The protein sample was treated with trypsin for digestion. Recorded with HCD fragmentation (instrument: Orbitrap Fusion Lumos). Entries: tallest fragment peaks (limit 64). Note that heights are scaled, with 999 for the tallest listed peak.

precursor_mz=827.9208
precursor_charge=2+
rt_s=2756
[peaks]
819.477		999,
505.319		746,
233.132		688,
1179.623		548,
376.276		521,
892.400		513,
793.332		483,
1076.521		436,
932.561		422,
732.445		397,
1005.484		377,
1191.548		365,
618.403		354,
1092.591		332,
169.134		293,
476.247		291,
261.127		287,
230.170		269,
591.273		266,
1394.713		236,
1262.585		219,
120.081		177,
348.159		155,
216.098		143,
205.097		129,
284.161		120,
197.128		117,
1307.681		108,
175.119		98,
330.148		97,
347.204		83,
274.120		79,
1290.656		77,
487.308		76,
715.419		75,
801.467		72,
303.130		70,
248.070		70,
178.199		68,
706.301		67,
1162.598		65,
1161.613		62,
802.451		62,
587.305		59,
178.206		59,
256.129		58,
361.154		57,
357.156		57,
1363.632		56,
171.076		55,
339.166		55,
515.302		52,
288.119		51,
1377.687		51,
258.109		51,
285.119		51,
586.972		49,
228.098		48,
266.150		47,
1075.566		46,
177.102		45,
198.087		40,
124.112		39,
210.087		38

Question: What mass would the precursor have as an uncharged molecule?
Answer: The calculation (m/z − 1.00728) × 2 returns 1653.827 Da.

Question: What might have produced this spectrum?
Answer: M(ox)ISQSC(cam)LSNIEK(tmt) [99%]

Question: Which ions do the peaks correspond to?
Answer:
- y1, 376.276
- y2, 505.319
- y3, 618.403
- y4, 732.445
- y5, 819.477
- y6, 932.561
- y7, 1092.591
- y8, 1179.623
- y9, 1307.681
- y10, 1394.713
- b2, 261.127
- b3, 348.159
- y2-H2O, 487.308
- y4-NH3, 715.419
- y5-H2O, 801.467
- y5-NH3, 802.451
- y7-NH3, 1075.566
- y8-H2O, 1161.613
- y8-NH3, 1162.598
- y9-NH3, 1290.656
- y10-NH3, 1377.687
- b2-CH4SO, 197.128
- b3-CH4SO, 284.161
- b3-H2O, 330.148
- a2, 233.132
- internal SQ-H2O, 198.087
- internal SQ, 216.098
- internal SC(cam), 248.070
- internal C(cam)L, 274.120
- internal SQS-H2O, 285.119
- internal SQS, 303.130
- internal SC(cam)L, 361.154
- tag ion, 230.170

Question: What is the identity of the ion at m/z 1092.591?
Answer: For m/z 1092.591, the assignment is y7: the last 7 residues (CLSNIEK), charge 1+.

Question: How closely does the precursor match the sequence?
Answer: Error +0.1 ppm vs. calculated m/z 827.9207.

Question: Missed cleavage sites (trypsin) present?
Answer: None were missed.